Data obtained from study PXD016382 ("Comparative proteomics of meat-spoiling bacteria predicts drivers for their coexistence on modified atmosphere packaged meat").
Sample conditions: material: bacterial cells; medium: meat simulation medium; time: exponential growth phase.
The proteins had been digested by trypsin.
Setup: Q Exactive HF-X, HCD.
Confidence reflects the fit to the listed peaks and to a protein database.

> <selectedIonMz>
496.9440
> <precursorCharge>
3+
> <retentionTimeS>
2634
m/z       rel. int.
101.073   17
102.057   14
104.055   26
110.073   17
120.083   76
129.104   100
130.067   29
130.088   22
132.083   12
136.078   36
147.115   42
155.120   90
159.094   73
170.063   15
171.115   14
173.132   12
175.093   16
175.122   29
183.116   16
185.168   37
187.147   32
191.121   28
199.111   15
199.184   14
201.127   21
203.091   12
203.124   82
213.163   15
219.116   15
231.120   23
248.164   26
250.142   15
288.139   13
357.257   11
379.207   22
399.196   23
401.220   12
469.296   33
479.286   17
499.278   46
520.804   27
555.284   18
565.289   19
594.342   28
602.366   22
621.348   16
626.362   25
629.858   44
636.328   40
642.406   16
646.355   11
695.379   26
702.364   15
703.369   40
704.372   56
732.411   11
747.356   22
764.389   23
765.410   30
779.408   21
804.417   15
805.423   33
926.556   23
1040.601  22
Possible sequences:
1. VMAFNGNLERPLK | 98%
PTMs: none
Formula: C66H109N19O18S
Intensity explained: 34%
Neutral mass: 1487.810 Da
Fragment matches: 129.104: y1-H2O, 203.124: a2, 120.083: imm F, 629.858: y11²⁺, 147.115: y1, 594.342: y10²⁺, 520.804: y9²⁺, 104.055: imm M, 695.379: y12²⁺, 926.556: y8, 231.120: b2, 1040.601: y9, 130.088: y1-NH3, 621.348: y11-NH3²⁺, 642.406: y5, 102.057: imm E, 357.257: y3